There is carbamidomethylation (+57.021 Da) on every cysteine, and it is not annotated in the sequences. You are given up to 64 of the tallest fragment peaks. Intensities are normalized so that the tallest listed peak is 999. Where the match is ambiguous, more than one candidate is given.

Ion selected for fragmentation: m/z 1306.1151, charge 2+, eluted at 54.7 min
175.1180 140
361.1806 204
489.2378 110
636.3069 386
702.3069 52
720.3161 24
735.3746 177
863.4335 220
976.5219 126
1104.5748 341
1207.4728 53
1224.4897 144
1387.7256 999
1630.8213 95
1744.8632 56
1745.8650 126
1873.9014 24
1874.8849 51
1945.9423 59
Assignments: 175.1180: y1, 361.1806: y3, 489.2378: y4, 636.3069: y5, 720.3161: b7-H2O, 735.3746: y6, 863.4335: y7, 976.5219: y8, 1104.5748: y9, 1207.4728: b11-NH3, 1224.4897: b11, 1387.7256: y12, 1744.8632: y15, 1873.9014: y16
Plausible peptides:
1. SETFTTAEDNQPSVQIQVFQGER | confident
Modified residues: none
Calculated mass: 2610.2198 Da
Error: -1.6 ppm
Matched intensity: 89%
Cleavages seen: 11 of 22
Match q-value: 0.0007
Order not shown by the fragments: S1-A7, D9-Q11, P12-V14, G21-E22

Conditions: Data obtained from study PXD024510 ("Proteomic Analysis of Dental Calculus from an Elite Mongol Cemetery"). Shotgun palaeoproteomics of ancient human dental calculus from Mongol-era elite individuals in permafrost burials was used to detect dietary proteins, especially milk proteins from yak, horse, cattle and sheep/goat. Calculus from 11 adult individuals was analysed, one run per individual, with no experimental groups. Sample conditions: organism: Homo sapiens; material: dental calculus (archaeological); extract: SP3 protein extraction, trypsin digest. The digestion used trypsin.